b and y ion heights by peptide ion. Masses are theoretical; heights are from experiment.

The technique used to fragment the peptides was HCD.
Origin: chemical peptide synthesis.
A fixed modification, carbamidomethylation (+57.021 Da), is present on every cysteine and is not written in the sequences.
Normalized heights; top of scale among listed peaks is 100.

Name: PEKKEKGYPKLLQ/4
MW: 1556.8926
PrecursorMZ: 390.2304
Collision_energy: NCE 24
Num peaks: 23
147.076 18 y1
227.103 8 b2
242.150 2 b4^2+
260.160 3 y2
299.700 4 y5^2+
320.843 12 b8^3+
353.194 7 b9^3+
355.198 2 b3
370.719 7 b6^2+
395.892 11 b10^3+
399.229 3 b7^2+
433.587 46 b11^3+
471.282 100 b12^3+
480.761 25 b8^2+
483.293 1 b4
501.340 3 y4
529.287 6 b9^2+
538.311 6 y9^2+
593.335 28 b10^2+
598.392 4 y5
612.335 1 b5
649.877 33 b11^2+
960.515 3 b8

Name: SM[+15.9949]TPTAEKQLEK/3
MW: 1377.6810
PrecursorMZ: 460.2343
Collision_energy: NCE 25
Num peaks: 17
147.113 6 y1
235.075 17 b2
276.155 1 y2
323.200 2 y5^2+
336.122 5 b3
389.239 1 y3
423.240 1 y7^2+
473.764 5 y8^2+
517.298 3 y4
522.290 40 y9^2+
572.814 100 y10^2+
645.393 3 y5
646.332 8 y11^2+
774.436 2 y6
845.473 3 y7
946.520 3 y8
1043.573 1 y9

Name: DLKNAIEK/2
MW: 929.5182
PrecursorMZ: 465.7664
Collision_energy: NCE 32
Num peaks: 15
147.113 47 y1
229.118 9 b2
276.155 34 y2
351.711 41 y6^2+
357.213 4 b3
389.239 14 y3
408.253 68 y7^2+
460.277 19 y4
471.256 9 b4
542.293 33 b5
574.320 97 y5
655.377 12 b6
702.414 100 y6
784.420 5 b7
815.499 3 y7

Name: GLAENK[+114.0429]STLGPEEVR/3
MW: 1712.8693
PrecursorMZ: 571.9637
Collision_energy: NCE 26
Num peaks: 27
171.113 23 b2
175.119 5 y1
242.150 8 b3
274.187 4 y2
315.166 43 y5^2+
343.677 32 y6^2+
371.193 5 b4
400.219 7 y7^2+
403.230 6 y3
485.235 4 b5
494.259 2 y9^2+
532.273 12 y4
543.283 4 b10^2+
615.328 10 y10^2+
629.325 64 y5
672.349 17 y11^2+
686.347 100 y6
727.373 10 b6
736.871 9 y12^2+
772.389 35 y13^2+
799.431 26 y7
814.405 4 b7
900.479 10 y8
915.453 21 b8
987.511 11 y9
1028.537 10 b9
1085.559 7 b10

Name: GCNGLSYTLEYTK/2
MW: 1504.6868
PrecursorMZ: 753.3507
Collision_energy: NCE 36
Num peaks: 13
147.113 42 y1
218.059 68 b2
248.160 64 y2
332.102 10 b3
389.124 12 b4
411.224 100 y3
540.266 59 y4
653.350 44 y5
754.398 48 y6
917.461 38 y7
1004.494 100 y8
1174.599 13 y10
1288.642 11 y11

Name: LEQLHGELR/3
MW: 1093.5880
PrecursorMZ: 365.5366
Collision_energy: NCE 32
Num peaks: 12
175.119 24 y1
243.134 5 b2
288.203 55 y2
306.167 81 y5^2+
362.709 10 y6^2+
371.193 3 b3
417.246 6 y3
426.738 1 y7^2+
474.267 100 y4
491.259 4 y8^2+
611.326 71 y5
724.410 26 y6

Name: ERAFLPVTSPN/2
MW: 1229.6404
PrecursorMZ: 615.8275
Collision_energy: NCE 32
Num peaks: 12
133.061 4 y1
230.114 100 y2
286.151 2 b2
317.146 14 y3
357.700 7 b6^2+
504.257 3 b4
614.314 4 y6
617.341 23 b5
714.393 2 b6
813.462 18 b7
914.509 11 b8
1001.541 29 b9

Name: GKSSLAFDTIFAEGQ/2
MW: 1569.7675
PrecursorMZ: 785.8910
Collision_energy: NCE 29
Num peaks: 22
147.076 76 y1
186.124 6 b2
204.098 100 y2
333.140 22 y3
360.188 4 b4
404.178 24 y4
454.230 1 b9^2+
473.272 9 b5
510.772 2 b10^2+
544.309 20 b6
551.246 23 y5
584.306 4 b11^2+
619.824 4 b12^2+
664.330 3 y6
691.377 19 b7
806.404 12 b8
907.452 15 b9
1020.536 47 b10
1167.604 31 b11
1238.642 35 b12
1367.684 37 b13
1424.706 15 b14

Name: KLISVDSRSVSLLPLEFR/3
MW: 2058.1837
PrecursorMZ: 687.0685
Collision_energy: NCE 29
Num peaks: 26
175.119 9 y1
242.186 13 b2
322.187 19 y2
331.187 9 y5^2+
355.270 10 b3
387.729 1 y6^2+
541.371 2 b5
543.319 4 b10^2+
564.314 2 y4
586.835 5 b11^2+
643.377 9 b12^2+
656.398 10 b6
661.367 30 y5
699.919 13 b13^2+
702.404 58 y12^2+
759.917 9 y13^2+
774.451 5 y6
809.452 10 y14^2+
852.968 58 y15^2+
869.509 3 b16^2+
887.535 2 y7
909.510 100 y16^2+
966.052 48 y17^2+
974.567 4 y8
1160.667 1 y10
1285.747 1 b12

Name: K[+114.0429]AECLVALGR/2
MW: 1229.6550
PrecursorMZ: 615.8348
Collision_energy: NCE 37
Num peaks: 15
175.119 11 y1
232.140 20 y2
314.182 10 b2
345.224 15 y3
416.262 41 y4
443.225 12 b3
515.330 32 y5
628.414 27 y6
716.340 4 b5
788.445 53 y7
815.408 2 b6
886.445 2 b7
917.487 100 y8
988.524 76 y9
999.529 2 b8